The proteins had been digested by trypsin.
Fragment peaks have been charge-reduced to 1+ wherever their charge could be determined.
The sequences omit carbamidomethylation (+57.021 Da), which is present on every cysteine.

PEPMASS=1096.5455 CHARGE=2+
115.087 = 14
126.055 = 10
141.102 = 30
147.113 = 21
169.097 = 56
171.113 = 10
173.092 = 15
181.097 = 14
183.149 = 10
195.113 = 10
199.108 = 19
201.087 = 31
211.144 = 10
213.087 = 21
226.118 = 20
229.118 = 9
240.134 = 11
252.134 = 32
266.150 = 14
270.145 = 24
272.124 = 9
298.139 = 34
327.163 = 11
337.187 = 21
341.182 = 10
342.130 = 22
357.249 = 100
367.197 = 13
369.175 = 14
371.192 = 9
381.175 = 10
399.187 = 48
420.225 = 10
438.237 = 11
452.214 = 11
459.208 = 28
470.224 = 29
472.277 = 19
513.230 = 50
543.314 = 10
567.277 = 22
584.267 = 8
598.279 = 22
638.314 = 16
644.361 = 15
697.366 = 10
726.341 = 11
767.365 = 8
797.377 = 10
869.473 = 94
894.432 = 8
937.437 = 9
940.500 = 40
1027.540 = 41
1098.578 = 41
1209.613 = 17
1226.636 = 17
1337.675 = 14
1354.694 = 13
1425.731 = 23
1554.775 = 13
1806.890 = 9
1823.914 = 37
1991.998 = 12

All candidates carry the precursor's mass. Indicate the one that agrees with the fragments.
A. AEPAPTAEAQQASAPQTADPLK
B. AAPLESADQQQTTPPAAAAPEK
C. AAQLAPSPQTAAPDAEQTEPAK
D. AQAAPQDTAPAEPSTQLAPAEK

A, that is, AEPAPTAEAQQASAPQTADPLK. A count of matched b and y ions gives 20 for A, 2 for B, 1 for C and 1 for D.

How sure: 0.99
Assigned peaks: y1 147.113, y3 357.249, y4 472.277, y5 543.314, y6 644.361, y8 869.473, y9 940.500, y10 1027.540, y11 1098.578, y12 1226.636, y13 1354.694, y14 1425.731, y15 1554.775, y18 1823.914, y20 1991.998, b2 201.087, b3 298.139, b4 369.175, b6 567.277, b7 638.314, y12-NH3 1209.613, y13-NH3 1337.675, y18-NH3 1806.890, a2 173.092, a3 270.145, a4 341.182, internal-PA-CO 141.102, internal-PA 169.097, internal-PT-CO 171.113, internal-PT-H2O 181.097, internal-PL-CO 183.149, internal-PT 199.108, internal-PL 211.144, internal-DP 213.087, internal-PQ 226.118, internal-PAP 266.150, internal-AEA 272.124, internal-PAPT 367.197, internal-PTAE 399.187, internal-PAPTA 438.237, internal-PTAEA 470.224, internal-PQTAD 513.230, internal-PTAEAQ 598.279